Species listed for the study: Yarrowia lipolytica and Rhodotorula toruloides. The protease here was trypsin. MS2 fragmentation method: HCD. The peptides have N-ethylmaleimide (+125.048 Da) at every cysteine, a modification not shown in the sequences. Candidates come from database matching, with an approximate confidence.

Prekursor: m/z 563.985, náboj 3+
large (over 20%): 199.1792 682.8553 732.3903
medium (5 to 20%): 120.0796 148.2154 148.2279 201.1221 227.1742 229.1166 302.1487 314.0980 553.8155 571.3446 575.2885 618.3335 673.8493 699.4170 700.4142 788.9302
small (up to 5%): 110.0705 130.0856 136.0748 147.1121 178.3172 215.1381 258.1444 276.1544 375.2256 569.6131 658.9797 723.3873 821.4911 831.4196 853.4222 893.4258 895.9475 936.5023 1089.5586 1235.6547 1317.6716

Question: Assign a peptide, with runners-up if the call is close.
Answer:
1. LLVEEGLN[Deamidated]HLPVVEK [almost certain]

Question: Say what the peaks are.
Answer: y1 +K 147.1121, y2 +E 276.1544, y3 +V 375.2256, y5 +PV 571.3446, y7 +HL 821.4911, y8 +N[Deamidated] 936.5023, y10²⁺ +GL 553.8155, y11 +E 1235.6547, y11²⁺ 618.3335, y12²⁺ +E 682.8553, y13²⁺ +V 732.3903, y14²⁺ +L 788.9302, b2 +LL 227.1742, y1-NH3 130.0856, y2-H2O 258.1444, y12-H2O²⁺ 673.8493, y13-H2O²⁺ 723.3873, a2 199.1792, VE-CO internal 201.1221, VE internal 229.1166, H immonium 110.0705

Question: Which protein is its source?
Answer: uracil phosphoribosyltransferase (Rt10032_c05g2309, A0A511KDC1, Rhodotorula toruloides), residues 55 to 69 (shared; other genes: 3).

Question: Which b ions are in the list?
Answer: b2.